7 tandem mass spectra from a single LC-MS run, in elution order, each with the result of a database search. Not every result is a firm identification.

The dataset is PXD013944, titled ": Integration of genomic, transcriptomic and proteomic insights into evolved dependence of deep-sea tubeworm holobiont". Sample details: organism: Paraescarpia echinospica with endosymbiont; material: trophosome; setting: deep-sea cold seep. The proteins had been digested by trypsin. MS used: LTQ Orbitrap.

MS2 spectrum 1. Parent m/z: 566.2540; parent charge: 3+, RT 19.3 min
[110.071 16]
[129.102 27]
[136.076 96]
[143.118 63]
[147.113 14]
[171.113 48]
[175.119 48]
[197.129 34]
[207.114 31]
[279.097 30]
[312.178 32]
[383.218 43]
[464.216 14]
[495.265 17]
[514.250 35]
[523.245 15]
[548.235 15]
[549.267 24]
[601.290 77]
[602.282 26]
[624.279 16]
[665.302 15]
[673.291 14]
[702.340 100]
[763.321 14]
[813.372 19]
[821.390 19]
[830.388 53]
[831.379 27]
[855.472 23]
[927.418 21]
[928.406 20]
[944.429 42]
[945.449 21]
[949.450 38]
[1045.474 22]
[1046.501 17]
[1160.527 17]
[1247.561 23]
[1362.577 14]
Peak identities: 175.119 (y1 +R), 312.178 (y2 +H), 383.218 (y3 +A), 514.250 (y4 +M), 601.290 (y5 +S), 702.340 (y6 +T), 830.388 (y7 +Q), 944.429 (y8 +N), 1045.474 (y9 +T), 523.245 (y9^2), 1160.527 (y10 +D), 1247.561 (y11 +S), 624.279 (y11^2), 1362.577 (y12 +D), 763.321 (y13^2 +Y), 171.113 (b2 +VA), 813.372 (y7-17), 927.418 (y8-17), 464.216 (y8-17^2), 143.118 (a2), 279.097 (int. YD), 110.071 (imm(H)), 136.076 (imm(Y))
Candidate: VAYDSDTNQTSMAHR picked at isotope +1 (prob. 0.99)
Calculated mass: 1694.7318 Da
Intensity explained: 69%

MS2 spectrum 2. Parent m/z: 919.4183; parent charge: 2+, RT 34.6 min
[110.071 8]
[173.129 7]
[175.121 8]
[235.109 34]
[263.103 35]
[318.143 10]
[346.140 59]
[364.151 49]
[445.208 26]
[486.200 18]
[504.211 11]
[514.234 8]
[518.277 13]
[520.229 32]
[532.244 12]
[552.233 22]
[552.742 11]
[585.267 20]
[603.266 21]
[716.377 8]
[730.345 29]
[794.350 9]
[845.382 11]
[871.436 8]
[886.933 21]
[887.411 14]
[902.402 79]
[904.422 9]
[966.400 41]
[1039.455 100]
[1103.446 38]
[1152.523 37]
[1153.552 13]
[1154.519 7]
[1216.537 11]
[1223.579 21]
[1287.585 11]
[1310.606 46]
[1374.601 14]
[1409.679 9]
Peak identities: 175.121 (y1 +R), 518.277 (y4 +QSQ), 794.350 (y6 +M[+15.9949]E), 966.400 (y8 +GD), 1103.446 (y9 +H), 552.233 (y9^2), 1216.537 (y10 +I), 1287.585 (y11 +A), 1374.601 (y12 +S), 263.103 (b2 +DF), 364.151 (b3 +T), 871.436 (b8), 845.382 (y7-64), 902.402 (y8-64), 1039.455 (y9-64), 1223.579 (y11-64), 1409.679 (y13-64), 346.140 (b3-18), 445.208 (b4-18), 532.244 (b5-18), 235.109 (a2), 110.071 (imm(H))
Candidate: DFTVSAIHGDM[+15.9949]EQSQR picked at isotope +1 (prob. 0.99)
Calculated mass: 1835.8108 Da
Intensity explained: 66%

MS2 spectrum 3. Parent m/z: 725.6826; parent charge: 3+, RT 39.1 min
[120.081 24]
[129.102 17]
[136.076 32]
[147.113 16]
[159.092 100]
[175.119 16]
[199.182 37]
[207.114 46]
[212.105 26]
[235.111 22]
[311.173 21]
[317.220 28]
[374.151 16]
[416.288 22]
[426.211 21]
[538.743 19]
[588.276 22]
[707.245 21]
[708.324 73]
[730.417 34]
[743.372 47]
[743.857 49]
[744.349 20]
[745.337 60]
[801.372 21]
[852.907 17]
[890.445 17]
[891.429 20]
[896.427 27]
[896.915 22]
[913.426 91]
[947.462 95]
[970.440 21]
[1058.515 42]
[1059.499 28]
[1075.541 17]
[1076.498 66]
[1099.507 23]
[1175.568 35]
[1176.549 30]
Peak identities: 147.113 (y1 +K), 317.220 (y3 +GL), 416.288 (y4 +V), 730.417 (y7 +GQE), 890.445 (y8 +C[+57.0215]), 947.462 (y9 +G), 745.337 (b7), 913.426 (b9 +PA), 1099.507 (b10 +W), 129.102 (y1-18), 159.092 (imm(W))
Candidate: KESAEAEPAWQGC[+57.0215]GQEVGLK picked at isotope +1 (prob. 0.90)
Calculated mass: 2173.0110 Da
Intensity explained: 37%

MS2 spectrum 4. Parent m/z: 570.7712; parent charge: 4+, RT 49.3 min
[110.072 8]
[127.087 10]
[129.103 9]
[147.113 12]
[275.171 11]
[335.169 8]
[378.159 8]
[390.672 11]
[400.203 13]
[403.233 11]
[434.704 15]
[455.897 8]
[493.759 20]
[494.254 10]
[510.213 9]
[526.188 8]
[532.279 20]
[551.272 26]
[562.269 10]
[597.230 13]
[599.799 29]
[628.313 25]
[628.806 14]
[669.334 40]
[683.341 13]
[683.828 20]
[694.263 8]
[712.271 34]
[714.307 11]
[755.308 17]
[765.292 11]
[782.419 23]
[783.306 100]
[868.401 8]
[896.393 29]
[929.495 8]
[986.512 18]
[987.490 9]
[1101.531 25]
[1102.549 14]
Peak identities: 147.113 (y1 +K), 275.171 (y3 +GA), 403.233 (y4 +Q), 532.279 (y5 +E), 669.334 (y6 +H), 335.169 (y6^2), 782.419 (y7 +L), 929.495 (y8 +F), 986.512 (y9 +G), 493.759 (y9^2), 1101.531 (y10 +N[+0.9840]), 551.272 (y10^2), 599.799 (y11^2 +P), 400.203 (y11^3), 628.313 (y12^2 +G), 510.213 (b4), 597.230 (b5 +S), 712.271 (b6 +D), 783.306 (b7 +A), 896.393 (b8 +L), 129.103 (y1-18), 683.341 (y13-18^2), 683.828 (y13-17^2), 694.263 (b6-18), 765.292 (b7-18), 755.308 (a7), 868.401 (a8), 110.072 (imm(H))
Candidate: AWDHSDALQGPN[+0.9840]GFLHEQGAK picked at isotope +1 (prob. 0.90)
Calculated mass: 2278.0403 Da
Intensity explained: 82%

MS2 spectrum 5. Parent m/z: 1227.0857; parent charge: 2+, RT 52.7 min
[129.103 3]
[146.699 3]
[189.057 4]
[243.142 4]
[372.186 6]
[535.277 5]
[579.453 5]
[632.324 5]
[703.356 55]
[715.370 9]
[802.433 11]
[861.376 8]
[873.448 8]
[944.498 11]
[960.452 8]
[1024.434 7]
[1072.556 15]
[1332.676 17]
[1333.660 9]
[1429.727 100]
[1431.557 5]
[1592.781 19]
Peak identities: 1072.556 (y11), 1332.676 (y13 +PY), 1429.727 (y14 +P), 715.370 (y14^2), 1592.781 (y15 +Y), 243.142 (b2 +NK), 372.186 (b3 +E), 861.376 (b7), 1024.434 (b8 +Y)
Candidate: NKEM[+15.9949]LNDYPPYGQAAVPASCLR (prob. 0.90)
Calculated mass: 2452.1515 Da
Mass error: +2.2 ppm
Intensity explained: 58%

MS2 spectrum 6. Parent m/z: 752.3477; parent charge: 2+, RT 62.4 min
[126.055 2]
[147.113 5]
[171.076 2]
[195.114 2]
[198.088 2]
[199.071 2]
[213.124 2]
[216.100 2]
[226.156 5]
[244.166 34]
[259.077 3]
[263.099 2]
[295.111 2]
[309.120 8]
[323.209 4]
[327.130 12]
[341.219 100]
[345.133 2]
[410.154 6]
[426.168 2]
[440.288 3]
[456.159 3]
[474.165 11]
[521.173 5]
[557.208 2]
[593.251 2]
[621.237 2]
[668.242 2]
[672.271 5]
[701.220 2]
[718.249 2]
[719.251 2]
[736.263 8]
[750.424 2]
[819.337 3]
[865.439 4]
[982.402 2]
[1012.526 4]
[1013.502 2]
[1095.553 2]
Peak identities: 147.113 (y1 +K), 244.166 (y2 +P), 341.219 (y3 +P), 440.288 (y4 +V), 750.424 (y6 +FY), 865.439 (y7 +D), 1012.526 (y8 +F), 216.100 (b2 +QS), 226.156 (y2-18), 323.209 (y3-18), 1095.553 (y9-64), 198.088 (b2-18), 199.071 (b2-17), 327.130 (b3-18), 474.165 (b4-18), 621.237 (b5-18), 736.263 (b6-18), 195.114 (int. PP), 295.111 (int. M[+15.9949]F), 426.168 (int. DFY), 557.208 (int. M[+15.9949]FDF)
Candidate: QSQ[+0.9840]M[+15.9949]FDFYVPPK (prob. 0.75); or QSQM[+15.9949]FDFYVPPK picked at isotope +1 (prob. 0.10); or Q[+0.9840]SQM[+15.9949]FDFYVPPK (prob. 0.05)

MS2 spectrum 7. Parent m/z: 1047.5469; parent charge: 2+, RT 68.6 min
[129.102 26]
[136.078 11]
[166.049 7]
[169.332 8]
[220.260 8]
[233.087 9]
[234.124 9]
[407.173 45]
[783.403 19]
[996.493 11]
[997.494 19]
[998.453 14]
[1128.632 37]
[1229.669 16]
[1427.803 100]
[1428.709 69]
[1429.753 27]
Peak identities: 1128.632 (y11), 1229.669 (y12 +T), 407.173 (b3 +WYG), 136.078 (imm(Y))
Candidate: WYGMKPTTPIISGGMNALR picked at isotope +1 (prob. 0.60); or other (prob. 0.40)